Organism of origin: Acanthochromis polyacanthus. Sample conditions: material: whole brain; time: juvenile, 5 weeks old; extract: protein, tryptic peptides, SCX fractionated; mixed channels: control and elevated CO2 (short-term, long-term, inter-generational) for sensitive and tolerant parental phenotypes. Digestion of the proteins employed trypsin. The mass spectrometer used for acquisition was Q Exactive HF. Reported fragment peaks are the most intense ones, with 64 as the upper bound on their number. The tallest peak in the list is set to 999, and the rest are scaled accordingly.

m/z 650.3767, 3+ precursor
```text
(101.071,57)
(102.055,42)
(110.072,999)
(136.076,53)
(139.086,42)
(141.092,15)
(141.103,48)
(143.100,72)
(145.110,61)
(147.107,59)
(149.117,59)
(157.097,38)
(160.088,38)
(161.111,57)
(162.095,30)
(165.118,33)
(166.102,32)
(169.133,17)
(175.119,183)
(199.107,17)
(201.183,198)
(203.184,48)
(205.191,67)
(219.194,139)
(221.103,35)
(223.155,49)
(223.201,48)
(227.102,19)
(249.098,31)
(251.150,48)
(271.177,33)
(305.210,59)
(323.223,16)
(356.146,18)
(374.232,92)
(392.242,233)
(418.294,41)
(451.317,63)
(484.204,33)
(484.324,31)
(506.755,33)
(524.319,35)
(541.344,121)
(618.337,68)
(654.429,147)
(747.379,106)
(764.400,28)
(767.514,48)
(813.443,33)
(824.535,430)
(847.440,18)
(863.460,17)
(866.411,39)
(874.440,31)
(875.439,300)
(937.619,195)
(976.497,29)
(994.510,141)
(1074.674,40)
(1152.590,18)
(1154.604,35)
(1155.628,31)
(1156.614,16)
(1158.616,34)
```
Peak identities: 110.072 = imm H; 824.535 = y8; 875.439 = b5; 392.242 = b1; 937.619 = y9; 175.119 = y1; 654.429 = y6; 541.344 = y5; 747.379 = b4; 618.337 = b3; 305.210 = whole tag; 101.071 = imm Q; 223.155 = HL-CO internal; 767.514 = y7; 251.150 = HL internal; 102.055 = imm E; 1074.674 = y10; 524.319 = y5-NH3; 506.755 = b6^2; 484.204 = PEEQ internal; 271.177 = y5^2; 484.324 = y4; 227.102 = PE internal; 847.440 = a5; 356.146 = PEE internal; 199.107 = PE-CO internal
Candidates:
#1 [iTRAQ8plex]-SPEEQHLGILGPVLR - near certain, 99%
Formula: C80[13C]7H145N24[15N]O25 | Theoretical neutral mass: 1948.1049 Da | Mass error: +1.7 ppm | Share of listed intensity explained: 64% | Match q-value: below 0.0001 | Organism: Acanthochromis polyacanthus | Order not shown by the fragments: P2-E3, P12-L14